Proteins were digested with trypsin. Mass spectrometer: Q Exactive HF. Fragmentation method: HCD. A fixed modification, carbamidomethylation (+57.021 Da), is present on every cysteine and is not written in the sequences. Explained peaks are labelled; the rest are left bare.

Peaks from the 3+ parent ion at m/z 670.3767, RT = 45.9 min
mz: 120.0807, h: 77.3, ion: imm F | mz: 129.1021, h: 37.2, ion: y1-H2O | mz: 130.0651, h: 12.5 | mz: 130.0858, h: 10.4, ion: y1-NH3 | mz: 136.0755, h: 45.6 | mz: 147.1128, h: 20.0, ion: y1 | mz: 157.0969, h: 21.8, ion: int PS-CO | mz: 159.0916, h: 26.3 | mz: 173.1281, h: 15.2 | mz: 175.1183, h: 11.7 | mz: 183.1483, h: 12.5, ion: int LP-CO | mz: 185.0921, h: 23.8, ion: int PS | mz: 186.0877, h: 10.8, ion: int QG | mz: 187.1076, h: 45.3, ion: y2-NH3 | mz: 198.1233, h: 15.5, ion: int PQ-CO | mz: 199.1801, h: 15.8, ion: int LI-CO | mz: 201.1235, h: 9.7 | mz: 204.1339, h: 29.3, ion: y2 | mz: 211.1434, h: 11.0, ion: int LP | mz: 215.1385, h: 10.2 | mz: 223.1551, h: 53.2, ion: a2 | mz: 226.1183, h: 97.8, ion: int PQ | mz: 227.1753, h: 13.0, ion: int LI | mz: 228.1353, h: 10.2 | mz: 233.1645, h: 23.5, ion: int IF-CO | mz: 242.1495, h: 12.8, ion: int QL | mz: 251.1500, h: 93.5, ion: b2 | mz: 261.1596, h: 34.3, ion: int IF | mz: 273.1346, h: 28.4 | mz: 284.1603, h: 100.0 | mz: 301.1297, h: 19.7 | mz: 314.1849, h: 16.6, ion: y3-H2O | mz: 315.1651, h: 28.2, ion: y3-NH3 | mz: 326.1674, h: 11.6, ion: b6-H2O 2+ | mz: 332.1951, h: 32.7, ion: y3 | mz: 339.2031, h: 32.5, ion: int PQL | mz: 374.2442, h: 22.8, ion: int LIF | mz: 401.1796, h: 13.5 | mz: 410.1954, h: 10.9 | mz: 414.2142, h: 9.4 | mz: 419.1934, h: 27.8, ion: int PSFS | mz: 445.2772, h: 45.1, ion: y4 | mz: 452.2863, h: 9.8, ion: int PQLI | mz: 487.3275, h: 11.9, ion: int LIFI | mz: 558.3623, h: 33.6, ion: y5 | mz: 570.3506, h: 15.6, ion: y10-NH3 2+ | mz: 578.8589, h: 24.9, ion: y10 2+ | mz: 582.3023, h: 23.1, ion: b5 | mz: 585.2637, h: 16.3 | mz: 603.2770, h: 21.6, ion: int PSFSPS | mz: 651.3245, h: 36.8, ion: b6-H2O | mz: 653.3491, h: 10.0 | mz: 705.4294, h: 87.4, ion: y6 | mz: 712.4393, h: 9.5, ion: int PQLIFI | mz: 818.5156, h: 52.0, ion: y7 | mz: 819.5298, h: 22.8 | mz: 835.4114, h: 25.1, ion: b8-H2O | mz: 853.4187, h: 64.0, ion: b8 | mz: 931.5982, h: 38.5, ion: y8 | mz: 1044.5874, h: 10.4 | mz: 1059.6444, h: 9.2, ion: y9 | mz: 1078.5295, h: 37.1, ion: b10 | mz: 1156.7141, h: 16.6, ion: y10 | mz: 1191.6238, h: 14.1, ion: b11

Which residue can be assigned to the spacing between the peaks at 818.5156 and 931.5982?
A residue mass of 113.0841, that of leucine or isoleucine (L/I), matches the observed gap of 113.0826.

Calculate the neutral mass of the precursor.
From (m/z − 1.00728) × 3 we get 2008.108 Da.

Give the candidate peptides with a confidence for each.
* HLPSFSPSPQLIFIIQGK - 99%